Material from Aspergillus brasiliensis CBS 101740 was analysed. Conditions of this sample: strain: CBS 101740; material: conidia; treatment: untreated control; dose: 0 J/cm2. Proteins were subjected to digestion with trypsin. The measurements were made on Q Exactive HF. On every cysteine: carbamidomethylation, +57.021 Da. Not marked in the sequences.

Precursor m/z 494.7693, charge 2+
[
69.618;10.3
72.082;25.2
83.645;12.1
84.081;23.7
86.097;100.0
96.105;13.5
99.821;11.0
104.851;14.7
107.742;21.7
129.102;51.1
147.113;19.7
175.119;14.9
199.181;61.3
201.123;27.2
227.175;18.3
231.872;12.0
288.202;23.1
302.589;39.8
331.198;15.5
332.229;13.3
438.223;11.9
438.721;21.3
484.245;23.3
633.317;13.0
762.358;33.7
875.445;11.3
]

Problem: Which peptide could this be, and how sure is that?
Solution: LLEADDGKK
Est. probability: 99%

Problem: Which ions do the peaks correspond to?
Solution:
- 147.113: y_1
- 332.229: y_3
- 633.317: y_6
- 762.358: y_7
- 875.445: y_8
- 438.223: y_8^2
- 227.175: b_2
- 129.102: y_1-H2O
- 199.181: a_2
- 84.081: K-NH3 immonium
- 86.097: L/I immonium

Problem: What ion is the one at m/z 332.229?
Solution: mz=332.229; ion=y_3; description=the last 3 residues (GKK), charge 1+

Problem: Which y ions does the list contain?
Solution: y1, y3, y6, y7 and y8.